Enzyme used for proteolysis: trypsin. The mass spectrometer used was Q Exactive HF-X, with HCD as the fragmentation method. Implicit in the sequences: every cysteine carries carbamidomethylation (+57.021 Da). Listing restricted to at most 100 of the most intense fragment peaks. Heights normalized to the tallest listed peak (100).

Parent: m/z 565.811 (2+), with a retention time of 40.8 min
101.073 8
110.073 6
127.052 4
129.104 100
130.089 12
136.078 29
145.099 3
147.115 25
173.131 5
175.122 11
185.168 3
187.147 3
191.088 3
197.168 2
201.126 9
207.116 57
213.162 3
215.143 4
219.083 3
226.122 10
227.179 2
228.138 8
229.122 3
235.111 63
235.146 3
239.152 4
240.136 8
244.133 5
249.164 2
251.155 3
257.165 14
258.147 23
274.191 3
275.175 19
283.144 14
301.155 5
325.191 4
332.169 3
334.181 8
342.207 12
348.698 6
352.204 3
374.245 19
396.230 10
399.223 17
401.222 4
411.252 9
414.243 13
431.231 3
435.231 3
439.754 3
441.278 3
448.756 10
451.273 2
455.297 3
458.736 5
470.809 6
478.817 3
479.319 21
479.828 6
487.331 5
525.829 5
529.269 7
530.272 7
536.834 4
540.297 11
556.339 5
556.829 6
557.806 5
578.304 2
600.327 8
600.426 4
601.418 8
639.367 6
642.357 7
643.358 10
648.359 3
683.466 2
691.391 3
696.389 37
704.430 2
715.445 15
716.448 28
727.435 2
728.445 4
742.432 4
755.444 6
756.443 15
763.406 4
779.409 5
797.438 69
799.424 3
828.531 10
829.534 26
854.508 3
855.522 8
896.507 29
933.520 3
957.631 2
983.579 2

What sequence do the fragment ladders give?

Precursor m/z = 565.811, charge = 2+, neutral mass = 1129.607 Da.

y ions in order from the C-terminus, measured from water plus a proton (19.018):
y1 175.122: +156.104 = R
y2 274.191: +99.069 = V
y3 411.252: +137.061 = H
y4 540.297: +129.045 = E
y5 639.367: +99.070 = V
y6 696.389: +57.022 = G
y7 797.438: +101.049 = T
y8 896.507: +99.069 = V
Gap from the last y ion to MH+: 234.11 = a gap, perhaps A + Y, or F + S, or H + P

With a proton (1.007) as the starting point, the b ladder from the N-terminus reads:
b2 235.111: +234.104 = a gap, perhaps A + Y, or F + S, or H + P
b3 334.181: +99.070 = V
b4 435.231: +101.050 = T

From these steps alone: {234.104}VTGVEHVR.

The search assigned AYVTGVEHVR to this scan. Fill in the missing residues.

234.104: AY, 234.100 by calculation
Whole peptide: calculated 1129.588 Da, measured 1129.607.

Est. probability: 0.99
Peaks accounted for:
- 797.438: y(7)
- 235.111: b(2)
- 207.116: a(2)
- 696.389: y(6)
- 136.078: imm(Y)
- 896.507: y(8)
- 258.147: internal VTG
- 399.223: y(7)++
- 257.165: y(2)-NH3
- 175.122: y(1)
- 540.297: y(4)
- 448.756: y(8)++
- 411.252: y(3)
- 334.181: b(3)
- 240.136: internal VTG-H2O
- 348.698: y(6)++
- 110.073: imm(H)
- 639.367: y(5)
- 274.191: y(2)
- 435.231: b(4)
- 439.754: y(8)-H2O++